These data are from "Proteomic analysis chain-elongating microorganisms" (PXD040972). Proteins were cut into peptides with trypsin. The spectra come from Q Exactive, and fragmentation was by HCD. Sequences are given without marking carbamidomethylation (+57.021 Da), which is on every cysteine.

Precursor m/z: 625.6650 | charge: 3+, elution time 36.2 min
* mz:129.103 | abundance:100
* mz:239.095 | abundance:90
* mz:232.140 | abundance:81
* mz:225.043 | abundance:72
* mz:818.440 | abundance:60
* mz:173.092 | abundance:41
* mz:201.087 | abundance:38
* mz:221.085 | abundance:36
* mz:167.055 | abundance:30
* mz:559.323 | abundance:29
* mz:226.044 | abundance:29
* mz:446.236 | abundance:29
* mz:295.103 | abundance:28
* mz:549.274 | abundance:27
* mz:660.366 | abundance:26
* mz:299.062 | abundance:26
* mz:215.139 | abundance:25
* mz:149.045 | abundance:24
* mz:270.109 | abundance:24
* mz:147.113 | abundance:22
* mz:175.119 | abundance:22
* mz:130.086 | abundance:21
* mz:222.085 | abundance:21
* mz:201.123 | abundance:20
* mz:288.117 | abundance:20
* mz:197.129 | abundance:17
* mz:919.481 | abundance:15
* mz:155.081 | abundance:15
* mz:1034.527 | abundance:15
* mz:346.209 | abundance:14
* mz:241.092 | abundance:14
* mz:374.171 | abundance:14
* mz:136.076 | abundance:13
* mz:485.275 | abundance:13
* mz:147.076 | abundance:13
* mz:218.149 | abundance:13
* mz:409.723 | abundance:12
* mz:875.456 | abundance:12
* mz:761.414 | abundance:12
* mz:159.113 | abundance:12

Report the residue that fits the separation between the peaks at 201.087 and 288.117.
The gap amounts to 87.030; the matching residue is serine (S) at residue mass 87.032.

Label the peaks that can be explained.
- a2, 173.092
- y1, 175.119
- b2, 201.087
- y2, 232.140
- b3-H2O, 270.109
- b3, 288.117
- y4, 446.236
- b10-NH3 2+, 549.274
- y5, 559.323
- y6, 660.366
- y7, 761.414
- y8, 875.456

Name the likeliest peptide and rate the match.
AESVKIDKENTTIVN[+0.9840]GR (confidence 99%)

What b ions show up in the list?
b2 and b3.